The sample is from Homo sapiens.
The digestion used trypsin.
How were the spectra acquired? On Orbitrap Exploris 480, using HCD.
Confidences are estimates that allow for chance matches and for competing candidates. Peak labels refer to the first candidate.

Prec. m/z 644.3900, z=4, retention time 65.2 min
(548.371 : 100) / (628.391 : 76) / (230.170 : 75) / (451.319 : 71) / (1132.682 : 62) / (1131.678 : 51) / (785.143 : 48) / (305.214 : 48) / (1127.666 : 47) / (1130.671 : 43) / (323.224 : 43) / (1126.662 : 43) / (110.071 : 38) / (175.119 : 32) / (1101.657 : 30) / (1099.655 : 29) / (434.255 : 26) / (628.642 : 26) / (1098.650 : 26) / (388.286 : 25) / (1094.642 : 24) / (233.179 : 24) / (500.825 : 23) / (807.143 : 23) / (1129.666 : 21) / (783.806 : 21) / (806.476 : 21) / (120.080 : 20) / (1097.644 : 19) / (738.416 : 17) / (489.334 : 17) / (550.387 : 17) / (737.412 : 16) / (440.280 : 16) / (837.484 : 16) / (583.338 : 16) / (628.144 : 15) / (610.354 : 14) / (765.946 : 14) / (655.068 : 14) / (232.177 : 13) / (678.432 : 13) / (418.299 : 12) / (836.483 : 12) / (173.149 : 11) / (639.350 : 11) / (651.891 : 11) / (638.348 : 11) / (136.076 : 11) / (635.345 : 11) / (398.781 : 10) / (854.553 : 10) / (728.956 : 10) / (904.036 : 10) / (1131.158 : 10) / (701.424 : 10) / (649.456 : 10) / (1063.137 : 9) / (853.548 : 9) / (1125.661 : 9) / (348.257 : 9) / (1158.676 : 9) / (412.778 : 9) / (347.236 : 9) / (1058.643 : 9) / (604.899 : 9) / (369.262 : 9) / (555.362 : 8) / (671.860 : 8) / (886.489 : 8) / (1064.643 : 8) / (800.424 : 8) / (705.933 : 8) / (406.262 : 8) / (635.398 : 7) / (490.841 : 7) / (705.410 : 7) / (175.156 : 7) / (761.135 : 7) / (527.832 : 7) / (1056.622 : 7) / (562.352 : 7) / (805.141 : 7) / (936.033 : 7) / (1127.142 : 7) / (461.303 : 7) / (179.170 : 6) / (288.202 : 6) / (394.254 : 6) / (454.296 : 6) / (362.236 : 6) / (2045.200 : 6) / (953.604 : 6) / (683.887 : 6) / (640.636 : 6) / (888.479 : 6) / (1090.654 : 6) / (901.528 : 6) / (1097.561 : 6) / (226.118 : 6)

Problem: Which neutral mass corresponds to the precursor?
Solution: By the relation M = (m/z − 1.00728) × 4, M is 2573.531 Da.

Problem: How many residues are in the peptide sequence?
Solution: Residue count: 11.

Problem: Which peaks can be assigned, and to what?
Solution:
mz,ion
451.32,y1
548.37,y2
490.84,y3^2
555.36,y4^2
604.90,y5^2
678.43,y6^2
728.96,y7^2
369.26,b1^2
412.78,b2^2
610.35,b5^2
683.89,b6^2
628.39,p-CH4SO^4
120.08,Imm-F
305.21,intact tag
628.64,p-CH4SO^4+i

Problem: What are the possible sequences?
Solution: [TMTpro]-K[TMTpro]SM[Oxidation]FTFVEK[TMTpro]PK[TMTpro] - 0.99

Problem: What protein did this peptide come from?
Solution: Synaptopodin (SYNPO, Q8N3V7), residues 622 to 632.